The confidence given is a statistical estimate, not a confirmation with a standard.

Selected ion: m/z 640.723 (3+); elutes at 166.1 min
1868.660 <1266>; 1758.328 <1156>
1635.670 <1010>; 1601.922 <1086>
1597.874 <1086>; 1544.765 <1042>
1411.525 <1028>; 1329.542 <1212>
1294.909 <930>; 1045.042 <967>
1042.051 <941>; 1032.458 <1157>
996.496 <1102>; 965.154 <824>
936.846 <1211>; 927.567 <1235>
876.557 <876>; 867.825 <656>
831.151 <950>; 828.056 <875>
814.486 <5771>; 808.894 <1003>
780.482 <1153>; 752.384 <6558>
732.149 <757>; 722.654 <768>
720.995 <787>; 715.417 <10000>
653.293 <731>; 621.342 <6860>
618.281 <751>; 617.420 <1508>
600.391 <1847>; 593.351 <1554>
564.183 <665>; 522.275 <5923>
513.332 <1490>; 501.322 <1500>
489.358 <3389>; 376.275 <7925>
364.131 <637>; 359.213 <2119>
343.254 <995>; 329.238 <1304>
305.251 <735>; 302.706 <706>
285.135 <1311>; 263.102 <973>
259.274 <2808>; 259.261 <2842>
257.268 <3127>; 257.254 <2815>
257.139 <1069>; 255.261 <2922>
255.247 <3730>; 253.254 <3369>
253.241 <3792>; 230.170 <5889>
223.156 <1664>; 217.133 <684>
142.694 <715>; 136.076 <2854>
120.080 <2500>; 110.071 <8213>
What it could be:
  (tmt)-LSAVDVLNVYQIK(tmt): 99%
PTMs: a TMT 6/10/11-plex tag on the N-terminus and a TMT 6/10/11-plex tag on K13 | Chemical formula: C83[13C]8H152N18[15N]2O24 | Calculated monoisotopic mass: 1919.1497 Da | Bond coverage: 10 of 12 | Source protein: Fatty acid amide hydrolase (MGAL_10B022325, A0A8B6CH41) | Location: 100-112
Peak assignments: b_5 = 715.417 | y_1 = 376.275 | intact tag = 230.170 | b_6 = 814.486 | y_2 = 489.358 | imm. Y = 136.076 | b_4 = 600.391 | y_3 = 617.420 | b_3 = 501.322 | b_7 = 927.567 | y_4 = 780.482 | b_1 = 343.254

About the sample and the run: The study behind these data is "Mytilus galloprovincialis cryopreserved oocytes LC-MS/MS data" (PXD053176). Sample from Mytilus galloprovincialis. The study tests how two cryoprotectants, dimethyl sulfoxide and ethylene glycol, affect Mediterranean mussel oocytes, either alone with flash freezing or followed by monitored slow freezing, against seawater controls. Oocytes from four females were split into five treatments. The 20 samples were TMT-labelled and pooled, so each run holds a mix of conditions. Sample details: material: oocytes; multiplexed conditions: seawater control, DMSO 1.5 M, ethylene glycol 1.5 M, each cryoprotectant with flash freezing or monitored slow freezing; fraction: 7. Digestion: trypsin. Mass spectrometer used: LTQ Orbitrap Elite.